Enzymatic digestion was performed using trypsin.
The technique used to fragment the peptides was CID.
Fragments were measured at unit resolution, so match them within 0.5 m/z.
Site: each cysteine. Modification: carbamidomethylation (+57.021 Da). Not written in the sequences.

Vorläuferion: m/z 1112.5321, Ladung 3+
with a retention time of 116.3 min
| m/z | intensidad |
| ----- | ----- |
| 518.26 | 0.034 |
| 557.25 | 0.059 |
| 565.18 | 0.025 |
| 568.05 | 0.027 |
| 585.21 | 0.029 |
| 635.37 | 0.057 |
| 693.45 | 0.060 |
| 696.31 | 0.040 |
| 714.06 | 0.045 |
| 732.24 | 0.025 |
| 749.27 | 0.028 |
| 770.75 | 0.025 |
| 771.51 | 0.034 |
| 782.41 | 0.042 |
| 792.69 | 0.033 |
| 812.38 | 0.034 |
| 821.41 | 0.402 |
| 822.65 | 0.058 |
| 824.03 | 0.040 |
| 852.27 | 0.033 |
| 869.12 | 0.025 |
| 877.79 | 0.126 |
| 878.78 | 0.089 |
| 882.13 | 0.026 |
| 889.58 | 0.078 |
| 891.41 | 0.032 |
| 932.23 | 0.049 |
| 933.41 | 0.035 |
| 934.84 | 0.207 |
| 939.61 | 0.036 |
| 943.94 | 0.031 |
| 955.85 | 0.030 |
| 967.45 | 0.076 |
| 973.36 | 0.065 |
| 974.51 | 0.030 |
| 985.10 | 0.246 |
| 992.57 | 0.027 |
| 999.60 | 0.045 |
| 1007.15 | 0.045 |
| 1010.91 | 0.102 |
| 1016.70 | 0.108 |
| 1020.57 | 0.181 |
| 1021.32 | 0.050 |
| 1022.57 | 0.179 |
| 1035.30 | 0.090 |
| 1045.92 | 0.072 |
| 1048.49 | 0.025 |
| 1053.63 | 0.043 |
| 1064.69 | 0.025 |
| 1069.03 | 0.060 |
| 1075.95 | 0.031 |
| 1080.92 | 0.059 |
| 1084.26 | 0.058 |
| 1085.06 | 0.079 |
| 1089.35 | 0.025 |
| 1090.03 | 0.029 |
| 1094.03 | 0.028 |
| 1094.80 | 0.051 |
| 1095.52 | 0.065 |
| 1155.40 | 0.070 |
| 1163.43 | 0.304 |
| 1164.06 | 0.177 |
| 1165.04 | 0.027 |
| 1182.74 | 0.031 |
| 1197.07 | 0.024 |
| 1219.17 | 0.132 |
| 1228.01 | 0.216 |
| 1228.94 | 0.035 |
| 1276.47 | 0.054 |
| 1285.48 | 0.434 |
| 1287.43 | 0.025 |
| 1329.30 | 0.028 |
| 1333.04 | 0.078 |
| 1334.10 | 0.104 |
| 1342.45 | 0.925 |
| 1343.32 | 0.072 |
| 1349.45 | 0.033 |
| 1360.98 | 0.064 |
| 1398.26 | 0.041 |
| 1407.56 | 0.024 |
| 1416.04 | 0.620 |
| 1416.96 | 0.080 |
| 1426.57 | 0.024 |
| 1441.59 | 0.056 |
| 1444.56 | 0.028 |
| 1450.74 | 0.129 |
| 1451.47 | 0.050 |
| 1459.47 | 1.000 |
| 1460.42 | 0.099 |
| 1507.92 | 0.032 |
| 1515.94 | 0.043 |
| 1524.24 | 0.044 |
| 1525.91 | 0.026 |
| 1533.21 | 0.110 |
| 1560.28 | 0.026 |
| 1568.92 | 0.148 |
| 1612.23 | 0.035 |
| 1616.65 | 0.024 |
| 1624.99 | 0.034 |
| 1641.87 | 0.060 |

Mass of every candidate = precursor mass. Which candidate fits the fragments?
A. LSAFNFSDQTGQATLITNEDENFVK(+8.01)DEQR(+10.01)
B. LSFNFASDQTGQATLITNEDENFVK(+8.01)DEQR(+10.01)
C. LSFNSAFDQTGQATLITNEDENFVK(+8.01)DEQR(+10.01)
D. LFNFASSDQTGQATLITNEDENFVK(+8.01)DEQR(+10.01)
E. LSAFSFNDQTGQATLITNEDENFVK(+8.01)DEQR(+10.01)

Answer: E
A count of matched b and y ions gives 24 for A, 22 for B, 22 for C, 23 for D and 26 for E.

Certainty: firm
Matched peaks:
557.25: y4
693.45: y5
821.41: y13^2+
877.79: y14^2+
934.84: y15^2+
939.61: y7
985.10: y16^2+
1010.91: b19-18^2+
1022.57: y26^3+
1053.63: y8
1163.43: y20^2+
1228.01: y21^2+
1285.48: y22^2+
1342.45: y23^2+
1416.04: y24^2+
1426.57: y11
1459.47: y25^2+
1533.21: y26^2+
1641.87: y13